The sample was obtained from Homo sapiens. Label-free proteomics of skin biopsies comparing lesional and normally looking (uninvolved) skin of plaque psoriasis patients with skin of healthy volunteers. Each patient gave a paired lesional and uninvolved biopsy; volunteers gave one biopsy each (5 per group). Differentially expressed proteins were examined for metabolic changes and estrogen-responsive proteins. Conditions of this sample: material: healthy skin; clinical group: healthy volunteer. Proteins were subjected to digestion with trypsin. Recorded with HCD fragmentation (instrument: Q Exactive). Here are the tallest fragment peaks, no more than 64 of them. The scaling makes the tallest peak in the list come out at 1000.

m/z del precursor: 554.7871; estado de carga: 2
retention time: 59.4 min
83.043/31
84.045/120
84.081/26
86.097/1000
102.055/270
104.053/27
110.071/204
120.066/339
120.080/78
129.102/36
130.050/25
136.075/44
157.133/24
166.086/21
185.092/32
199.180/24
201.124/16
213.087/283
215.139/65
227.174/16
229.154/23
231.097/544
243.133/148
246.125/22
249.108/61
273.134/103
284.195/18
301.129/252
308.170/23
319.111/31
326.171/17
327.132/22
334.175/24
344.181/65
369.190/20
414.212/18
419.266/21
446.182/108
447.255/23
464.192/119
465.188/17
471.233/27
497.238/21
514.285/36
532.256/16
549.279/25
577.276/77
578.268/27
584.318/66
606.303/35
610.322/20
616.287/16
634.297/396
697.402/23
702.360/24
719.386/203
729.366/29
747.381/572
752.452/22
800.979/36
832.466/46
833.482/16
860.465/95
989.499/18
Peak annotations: y1 +T = 120.07; y2 +E = 249.11; b2 +HY = 301.13; b3 +Y = 464.19; b4 +I = 577.28; b5 +G = 634.30; b6 +I = 747.38; b7 +I = 860.47; b8 +E = 989.50; y1-H2O = 102.06; y2-H2O = 231.10; y3-H2O = 344.18; y5-H2O = 514.29; b3-H2O = 446.18; b5-H2O = 616.29; b6-H2O = 729.37; a2 = 273.13; a4 = 549.28; a5 = 606.30; a6 = 719.39; a7 = 832.47; internal II-CO = 199.18; internal IE-CO = 215.14; internal II = 227.17; internal IE = 243.13; internal IGI = 284.20; internal YY = 327.13; internal YIG = 334.18; internal YYIG = 497.24; Imm-E-H2O = 84.05; Imm-L/I = 86.10; Imm-H = 110.07; Imm-Y = 136.08
Rank 1: HYYIGIIET
P(correct): 0.99
Not ruled out: none
Modifications: none | Calculated mass: 1107.5601 Da | Precursor error: -0.4 ppm | Matched intensity: 82% | Cleavages seen: 7 of 8 | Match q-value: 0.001 | Species: Homo sapiens | Observed mass: 1107.560 Da